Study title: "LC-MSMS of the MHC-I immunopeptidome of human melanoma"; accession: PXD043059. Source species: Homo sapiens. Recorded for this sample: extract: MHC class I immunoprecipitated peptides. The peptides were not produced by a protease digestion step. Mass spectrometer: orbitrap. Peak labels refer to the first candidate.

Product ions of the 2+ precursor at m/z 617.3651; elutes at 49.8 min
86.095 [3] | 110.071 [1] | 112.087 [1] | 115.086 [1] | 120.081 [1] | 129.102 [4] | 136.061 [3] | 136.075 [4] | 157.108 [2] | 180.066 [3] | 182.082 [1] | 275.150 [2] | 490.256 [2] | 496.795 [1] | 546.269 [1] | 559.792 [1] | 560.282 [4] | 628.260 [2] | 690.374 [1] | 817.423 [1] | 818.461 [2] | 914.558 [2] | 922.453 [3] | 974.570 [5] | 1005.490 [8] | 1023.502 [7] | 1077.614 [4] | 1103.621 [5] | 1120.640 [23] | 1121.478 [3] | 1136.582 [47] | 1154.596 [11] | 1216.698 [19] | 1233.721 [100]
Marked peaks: 1233.721 (prec), 974.570 (b7), 1077.614 (y8), 136.075 (imm(Y)), 86.095 (imm(L/I)), 818.461 (b6), 914.558 (y7), 112.087 (imm(R-NH3)), 690.374 (b5)
Call: RYAWIKRQL (90%)
PTMs: none
Chemical formula: C58H92N18O12
Monoisotopic mass: 1232.7142 Da
Intensity explained: 43%
Source protein: Vacuolar protein sorting-associated protein 53 homolog (VPS53, Q5VIR6)
Position in protein: 287-295
Stretches of unproven order: A3-I5, Q8-L9